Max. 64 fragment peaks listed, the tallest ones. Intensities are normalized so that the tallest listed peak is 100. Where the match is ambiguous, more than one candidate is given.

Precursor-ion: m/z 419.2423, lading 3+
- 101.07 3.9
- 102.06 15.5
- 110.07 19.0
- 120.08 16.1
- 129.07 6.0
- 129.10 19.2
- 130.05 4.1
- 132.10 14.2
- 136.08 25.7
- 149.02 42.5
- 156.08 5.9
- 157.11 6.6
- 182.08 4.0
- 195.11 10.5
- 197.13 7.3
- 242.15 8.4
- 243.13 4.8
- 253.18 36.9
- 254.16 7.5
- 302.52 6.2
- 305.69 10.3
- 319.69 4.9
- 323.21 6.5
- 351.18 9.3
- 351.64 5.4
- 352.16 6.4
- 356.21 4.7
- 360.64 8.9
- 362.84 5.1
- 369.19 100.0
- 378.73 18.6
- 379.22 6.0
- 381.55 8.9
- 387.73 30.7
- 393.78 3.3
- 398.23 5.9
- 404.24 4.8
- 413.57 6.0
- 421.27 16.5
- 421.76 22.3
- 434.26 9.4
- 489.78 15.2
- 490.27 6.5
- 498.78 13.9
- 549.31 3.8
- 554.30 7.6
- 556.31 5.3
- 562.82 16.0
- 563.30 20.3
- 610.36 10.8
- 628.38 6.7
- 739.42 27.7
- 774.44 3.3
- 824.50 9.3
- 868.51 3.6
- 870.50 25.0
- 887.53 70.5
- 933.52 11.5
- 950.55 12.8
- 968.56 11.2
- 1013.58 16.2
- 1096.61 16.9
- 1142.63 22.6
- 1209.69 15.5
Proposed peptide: RPDIRTKEQI
Conf.: firm, 99%
Mods: none
Elemental formula: C53H94N18O17
Bonds covered: 8 of 9
Protein: SCAN domain-containing protein 1 (SCAND1, P57086)
Residues: 138-147
Organism: Homo sapiens
Order taken from the database: R1-P2
Marked peaks:
imm. Q	101.07
imm. E	102.06
y1	132.10
y2-H2O	242.15
y2-NH3	243.13
b2	254.16
b5++	319.69
b3-H2O	351.18
b3-NH3	352.16
b3	369.19
y6-H2O++	378.73
y6-NH3++	379.22
y6++	387.73
precursor-NH3+++	413.57
b7++	434.26
b8-H2O++	489.78
b8-NH3++	490.27
b8++	498.78
b9-NH3++	554.30
b9++	562.82
b6	739.42
y6	774.44
y7-NH3	870.50
y7	887.53

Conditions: Sampled organism(s): Homo sapiens. No digest: the peptides were measured without adding a protease. Tandem mass spectra were obtained on orbitrap.